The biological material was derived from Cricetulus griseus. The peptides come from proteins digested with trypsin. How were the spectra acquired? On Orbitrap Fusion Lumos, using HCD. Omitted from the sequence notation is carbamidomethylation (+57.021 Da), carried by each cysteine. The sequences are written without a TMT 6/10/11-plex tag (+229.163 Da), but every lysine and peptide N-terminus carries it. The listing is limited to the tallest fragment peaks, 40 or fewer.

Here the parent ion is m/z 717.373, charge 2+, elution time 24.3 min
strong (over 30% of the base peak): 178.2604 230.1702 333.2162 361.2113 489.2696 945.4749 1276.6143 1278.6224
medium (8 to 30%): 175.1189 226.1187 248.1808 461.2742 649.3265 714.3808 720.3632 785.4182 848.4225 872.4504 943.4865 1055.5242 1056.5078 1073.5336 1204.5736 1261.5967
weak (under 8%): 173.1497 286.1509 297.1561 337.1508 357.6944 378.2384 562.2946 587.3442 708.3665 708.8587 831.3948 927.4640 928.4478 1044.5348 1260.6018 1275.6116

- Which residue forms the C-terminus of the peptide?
  Arginine (R)

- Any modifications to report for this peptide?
  No modifications to list.

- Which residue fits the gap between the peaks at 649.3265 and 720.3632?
  Gap: 71.0367 | Match: alanine (A) | Residue mass: 71.0371

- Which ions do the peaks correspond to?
  y1 +R at 175.12, y5 at 562.29, y6 +S at 649.33, y7 +A at 720.36, y8 +Q at 848.42, y9 +P at 945.47, y10 +Q at 1073.53, b1 +M at 361.21, b2 +Q at 489.27, b4 +PQ at 714.38, b5 +A at 785.42, b6 +S at 872.45, b7 +A at 943.49, b8 +T at 1044.53, y2-NH3 at 286.15, y8-NH3 at 831.39, y9-H2O at 927.46, y9-NH3 at 928.45, y10-H2O at 1055.52, y10-NH3 at 1056.51, a1 at 333.22, a2 at 461.27, p-H2O 2+ at 708.37, p-NH3 2+ at 708.86, int. QP at 226.12, int. PQA at 297.16, cleaved tag at 230.17

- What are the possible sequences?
    MQPQASATSQR | 99%

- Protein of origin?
  SLAIN motif family, member 2 (Slain2, A0A8C2QDY7), residues 448 to 458 (not unique: other genes encoding it, 1).

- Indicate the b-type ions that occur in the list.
  b1, b2, b4, b5, b6, b7 and b8.

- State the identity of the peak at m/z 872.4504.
  Ion b6 is the peak at m/z 872.4504: the first 6 residues (MQPQAS), charge 1+.

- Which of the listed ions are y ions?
  y1, y5, y6, y7, y8, y9 and y10.